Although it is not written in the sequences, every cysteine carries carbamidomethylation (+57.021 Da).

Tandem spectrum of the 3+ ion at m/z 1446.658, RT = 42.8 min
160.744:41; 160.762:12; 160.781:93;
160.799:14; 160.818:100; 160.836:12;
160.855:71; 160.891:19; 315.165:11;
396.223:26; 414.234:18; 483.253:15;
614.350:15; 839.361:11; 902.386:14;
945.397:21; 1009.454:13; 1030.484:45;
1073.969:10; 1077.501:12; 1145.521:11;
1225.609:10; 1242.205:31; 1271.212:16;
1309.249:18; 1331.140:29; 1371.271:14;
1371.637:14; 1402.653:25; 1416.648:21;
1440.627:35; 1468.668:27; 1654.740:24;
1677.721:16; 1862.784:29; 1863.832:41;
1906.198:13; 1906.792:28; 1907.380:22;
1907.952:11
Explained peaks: 902.386: y7, 1030.484: y8 +K, 1145.521: y9 +D, 1402.653: y11 +EK, 1677.721: y13 +CD, 839.361: y13^2, 945.397: y15^2 +PD, 1009.454: y16^2 +K, 1073.969: y17^2 +E, 1862.784: y30^2, 315.165: b4, 414.234: b5 +V, 614.350: b7 +IS, 1331.140: b24^2, 1468.668: b26^2 +CD, 1654.740: b29^2 +EKD, 396.223: b5-H2O
Proposed sequence: GGLSVISPPTEEQQQRPEEEEKPDCDEKDKHCQSQSR, high
PTMs: only the fixed ones | Matched intensity: 34% | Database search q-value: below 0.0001 | Measured neutral mass: 4336.952 Da | Order not fixed by the main ion series: G1-S4, I6-S7, P8-E20, P23-D24, C25-D26, E27-K28, H31-R37

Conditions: Sample details: material: tempeh; extract: SDS lysate, S-Trap tryptic peptides. The proteins were cleaved with trypsin. MS/MS on Orbitrap Exploris 480, fragmentation by HCD.